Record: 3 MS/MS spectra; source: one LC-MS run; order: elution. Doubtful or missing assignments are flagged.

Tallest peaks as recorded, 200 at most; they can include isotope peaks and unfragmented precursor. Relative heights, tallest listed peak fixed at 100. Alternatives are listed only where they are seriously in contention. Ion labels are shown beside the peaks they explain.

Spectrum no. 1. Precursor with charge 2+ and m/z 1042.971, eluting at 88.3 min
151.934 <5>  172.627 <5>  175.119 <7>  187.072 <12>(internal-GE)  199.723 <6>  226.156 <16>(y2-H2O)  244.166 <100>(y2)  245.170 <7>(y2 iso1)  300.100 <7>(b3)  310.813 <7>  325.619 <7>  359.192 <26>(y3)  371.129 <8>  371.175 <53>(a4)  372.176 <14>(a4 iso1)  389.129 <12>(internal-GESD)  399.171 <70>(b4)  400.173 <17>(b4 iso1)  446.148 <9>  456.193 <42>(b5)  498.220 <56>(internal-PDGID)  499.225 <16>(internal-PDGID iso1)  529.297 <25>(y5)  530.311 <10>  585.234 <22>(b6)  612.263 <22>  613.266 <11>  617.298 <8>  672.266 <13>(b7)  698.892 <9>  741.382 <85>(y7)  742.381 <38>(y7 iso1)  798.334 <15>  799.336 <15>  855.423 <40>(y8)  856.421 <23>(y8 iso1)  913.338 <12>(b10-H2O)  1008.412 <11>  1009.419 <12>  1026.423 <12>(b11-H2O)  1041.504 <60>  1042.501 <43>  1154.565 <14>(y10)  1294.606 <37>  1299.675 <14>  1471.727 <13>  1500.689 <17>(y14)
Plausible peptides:
1) C[+39.9949]VGVGESDGSIWNPDGIDPK: 70%

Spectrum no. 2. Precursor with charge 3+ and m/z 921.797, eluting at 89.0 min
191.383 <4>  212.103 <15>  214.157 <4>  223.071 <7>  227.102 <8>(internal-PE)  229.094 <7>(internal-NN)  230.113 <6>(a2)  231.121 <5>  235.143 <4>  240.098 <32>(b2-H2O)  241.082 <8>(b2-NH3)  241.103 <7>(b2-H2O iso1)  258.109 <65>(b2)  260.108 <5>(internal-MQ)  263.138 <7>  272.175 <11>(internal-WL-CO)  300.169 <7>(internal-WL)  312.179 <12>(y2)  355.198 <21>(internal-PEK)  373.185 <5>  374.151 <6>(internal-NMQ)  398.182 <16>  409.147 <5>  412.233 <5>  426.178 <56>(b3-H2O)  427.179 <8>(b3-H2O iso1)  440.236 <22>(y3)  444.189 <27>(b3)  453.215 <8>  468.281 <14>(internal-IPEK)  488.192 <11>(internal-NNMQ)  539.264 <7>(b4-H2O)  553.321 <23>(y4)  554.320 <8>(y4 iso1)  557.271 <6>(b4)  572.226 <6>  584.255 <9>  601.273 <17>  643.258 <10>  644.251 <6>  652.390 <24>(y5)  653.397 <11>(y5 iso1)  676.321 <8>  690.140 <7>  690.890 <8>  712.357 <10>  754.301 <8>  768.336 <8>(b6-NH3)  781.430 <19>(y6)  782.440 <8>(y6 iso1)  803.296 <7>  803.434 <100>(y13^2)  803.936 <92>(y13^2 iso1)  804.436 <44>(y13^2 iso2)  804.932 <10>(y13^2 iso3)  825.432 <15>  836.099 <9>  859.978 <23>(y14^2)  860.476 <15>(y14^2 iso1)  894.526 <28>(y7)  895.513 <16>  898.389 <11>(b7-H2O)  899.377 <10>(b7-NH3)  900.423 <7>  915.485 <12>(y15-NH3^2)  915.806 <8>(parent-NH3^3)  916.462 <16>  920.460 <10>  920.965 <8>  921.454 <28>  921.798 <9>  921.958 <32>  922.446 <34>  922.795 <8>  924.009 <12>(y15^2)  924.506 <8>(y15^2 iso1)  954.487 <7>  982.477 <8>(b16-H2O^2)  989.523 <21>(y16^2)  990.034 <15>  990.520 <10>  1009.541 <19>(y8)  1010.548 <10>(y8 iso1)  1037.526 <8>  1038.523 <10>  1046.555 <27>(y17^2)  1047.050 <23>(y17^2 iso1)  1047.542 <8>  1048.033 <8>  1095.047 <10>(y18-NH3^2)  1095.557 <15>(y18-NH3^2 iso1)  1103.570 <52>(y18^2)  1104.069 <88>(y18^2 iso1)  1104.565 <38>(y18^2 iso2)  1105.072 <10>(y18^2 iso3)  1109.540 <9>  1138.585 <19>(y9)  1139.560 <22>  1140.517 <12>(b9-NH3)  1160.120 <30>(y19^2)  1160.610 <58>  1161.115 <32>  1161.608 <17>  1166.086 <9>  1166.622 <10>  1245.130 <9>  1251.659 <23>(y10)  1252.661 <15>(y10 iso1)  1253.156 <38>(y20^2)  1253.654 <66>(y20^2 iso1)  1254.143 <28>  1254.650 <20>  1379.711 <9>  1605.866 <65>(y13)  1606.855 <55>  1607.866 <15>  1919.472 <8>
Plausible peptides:
1) EQWLNNMQIPEKLEDLEVIQHR as its M+1 isotope: 60%
2) EQWLN[+0.9840]NMQIPEKLEDLEVIQHR: 25%
The 1 Da shift has two readings: isotope or deamidation.
Protein match: Spectrin beta chain, non-erythrocytic 1 (Sptbn1, Q62261)
Location: 869-890
Species: Mus musculus

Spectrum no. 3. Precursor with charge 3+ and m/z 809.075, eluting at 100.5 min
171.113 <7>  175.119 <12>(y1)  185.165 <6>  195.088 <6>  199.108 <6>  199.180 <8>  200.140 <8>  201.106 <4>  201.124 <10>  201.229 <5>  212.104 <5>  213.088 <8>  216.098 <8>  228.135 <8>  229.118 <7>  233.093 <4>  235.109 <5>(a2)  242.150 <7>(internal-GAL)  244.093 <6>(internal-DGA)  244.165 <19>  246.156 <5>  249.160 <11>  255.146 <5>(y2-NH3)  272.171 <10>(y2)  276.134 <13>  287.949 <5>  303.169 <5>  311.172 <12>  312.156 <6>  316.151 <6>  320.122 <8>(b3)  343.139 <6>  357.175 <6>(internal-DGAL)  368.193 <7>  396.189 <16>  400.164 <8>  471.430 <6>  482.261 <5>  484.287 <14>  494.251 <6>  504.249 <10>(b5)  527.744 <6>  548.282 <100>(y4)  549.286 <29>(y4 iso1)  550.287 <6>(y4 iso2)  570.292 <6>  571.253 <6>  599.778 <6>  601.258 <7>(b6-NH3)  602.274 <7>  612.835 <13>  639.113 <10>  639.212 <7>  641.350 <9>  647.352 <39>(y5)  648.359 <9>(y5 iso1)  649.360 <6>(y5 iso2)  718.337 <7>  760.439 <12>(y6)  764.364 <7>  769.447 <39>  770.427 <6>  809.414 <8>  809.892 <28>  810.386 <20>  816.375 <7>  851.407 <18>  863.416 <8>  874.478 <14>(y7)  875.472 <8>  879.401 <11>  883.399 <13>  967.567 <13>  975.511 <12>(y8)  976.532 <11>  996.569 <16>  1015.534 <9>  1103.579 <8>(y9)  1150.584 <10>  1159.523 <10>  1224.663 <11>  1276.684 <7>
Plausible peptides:
1) FDGALNVDLTEFQTNLVP[+15.9949]YPR: 70%

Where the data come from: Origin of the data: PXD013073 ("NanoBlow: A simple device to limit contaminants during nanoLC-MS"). organism=Mus musculus. The sample: material: brain tryptic digest; dose: 100 ng peptide injected. Enzyme used for proteolysis: trypsin. Recorded with HCD fragmentation (instrument: Q Exactive).